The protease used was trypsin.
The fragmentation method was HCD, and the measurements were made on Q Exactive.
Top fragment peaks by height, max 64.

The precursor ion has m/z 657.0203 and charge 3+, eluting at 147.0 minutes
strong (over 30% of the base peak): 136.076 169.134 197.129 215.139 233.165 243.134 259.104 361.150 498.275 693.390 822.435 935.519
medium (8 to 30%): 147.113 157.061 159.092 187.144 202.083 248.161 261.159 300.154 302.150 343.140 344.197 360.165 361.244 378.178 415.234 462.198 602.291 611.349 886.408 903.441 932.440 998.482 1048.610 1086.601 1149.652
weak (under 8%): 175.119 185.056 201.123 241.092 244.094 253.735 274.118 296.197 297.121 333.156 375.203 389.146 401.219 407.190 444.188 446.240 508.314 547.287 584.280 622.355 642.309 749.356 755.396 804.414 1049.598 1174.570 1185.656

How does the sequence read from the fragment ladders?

The neutral mass of the precursor (m/z 657.0203, 3+) is 1968.039 Da.

y ions in order from the C-terminus, measured from water plus a proton (19.018):
y1 147.113: +128.095 = K
y2 248.161: +101.048 = T
y3 361.244: +113.083 = L/I
y4 508.314: +147.070 = F
y5 622.355: +114.041 = N
y6 693.390: +71.035 = A
y7 822.435: +129.045 = E
y8 935.519: +113.084 = L/I
y9 1048.610: +113.091 = L/I
y10 1149.652: +101.042 = T
Beyond the last y ion, up to the whole peptide (MH+): 819.39 = a gap (residues unknown)

b series, read from the N-terminus, starting from a proton (1.007):
b2 202.083: +201.076 = a gap that may be N + S (this step gives no order)
b3 259.104: +57.021 = G
b 602.291: +343.187 = a gap (residues unknown)
b 749.356: +147.065 = F

From b 749.356, y 1149.652 and the neutral mass: 71.05 = A

So far the sequence reads <201.076>G<343.187>FATLLEANFLTK, with masses in place of the unread parts. Leu and Ile weigh the same, so both are written L.

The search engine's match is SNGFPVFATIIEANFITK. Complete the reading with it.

- SN: calculated 201.075, observed 201.076
- FPV: calculated 343.190, observed 343.187
Total: 1968.036 Da calculated, 1968.039 Da from the precursor.

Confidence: very strong
What each peak is: {"y7": 822.44, "y8": 935.52, "y6": 693.39, "b3": 259.10, "y2": 248.16, "b2": 202.08, "int. PVFA": 415.23, "int. FPV": 344.20, "y1": 147.11, "y3": 361.24, "int. GFP": 302.15, "y9": 1048.61, "b6": 602.29, "y10": 1149.65, "b9-18": 903.44, "int. EANF": 462.20, "int. NFI": 375.20, "int. GFPV": 401.22, "b6-18": 584.28, "b3-18": 241.09, "int. ANF": 333.16, "b2-17": 185.06, "b7": 749.36, "y4": 508.31, "y5": 622.36, "b4-17": 389.15, "int. ANFI": 446.24}